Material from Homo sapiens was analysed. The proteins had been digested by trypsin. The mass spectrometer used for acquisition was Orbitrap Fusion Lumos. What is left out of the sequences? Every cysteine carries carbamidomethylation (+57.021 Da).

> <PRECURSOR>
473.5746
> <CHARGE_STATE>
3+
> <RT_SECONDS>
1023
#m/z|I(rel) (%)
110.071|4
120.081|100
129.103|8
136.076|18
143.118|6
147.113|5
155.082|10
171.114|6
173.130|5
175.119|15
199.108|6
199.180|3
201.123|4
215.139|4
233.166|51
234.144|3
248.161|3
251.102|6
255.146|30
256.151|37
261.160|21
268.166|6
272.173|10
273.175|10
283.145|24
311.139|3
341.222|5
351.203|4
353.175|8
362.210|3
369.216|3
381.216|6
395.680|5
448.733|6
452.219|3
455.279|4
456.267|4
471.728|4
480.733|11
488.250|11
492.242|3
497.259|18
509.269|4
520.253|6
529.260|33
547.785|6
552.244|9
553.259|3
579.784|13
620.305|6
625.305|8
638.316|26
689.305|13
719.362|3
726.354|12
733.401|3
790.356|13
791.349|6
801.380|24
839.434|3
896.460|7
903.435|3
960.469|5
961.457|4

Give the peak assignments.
[(110.07, "imm(H)"), (120.08, "imm(F)"), (143.12, "int GL-CO"), (155.08, "int PG"), (171.11, "int GL"), (175.12, "y1"), (199.11, "int TP"), (215.14, "int LT"), (233.17, "a2"), (261.16, "b2"), (268.17, "int PGL"), (353.18, "y9+++"), (362.21, "b3"), (369.22, "int LTPG"), (395.68, "y6++"), (448.73, "y8-CH4SO++"), (452.22, "y7++"), (471.73, "y8-H2O++"), (480.73, "y8++"), (488.25, "y4-CH4SO"), (497.26, "y9-CH4SO++"), (520.25, "y9-H2O++"), (529.26, "y9++"), (547.79, "y10-CH4SO++"), (552.24, "y4"), (579.78, "y10++"), (625.31, "y5-CH4SO"), (689.31, "y5"), (726.35, "y6-CH4SO"), (790.36, "y6"), (839.43, "y7-CH4SO"), (896.46, "y8-CH4SO"), (903.44, "y7")]

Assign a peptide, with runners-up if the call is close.
FLTPGLTHTM(+15.99)ER
How sure: 99%
Alternatives: nothing close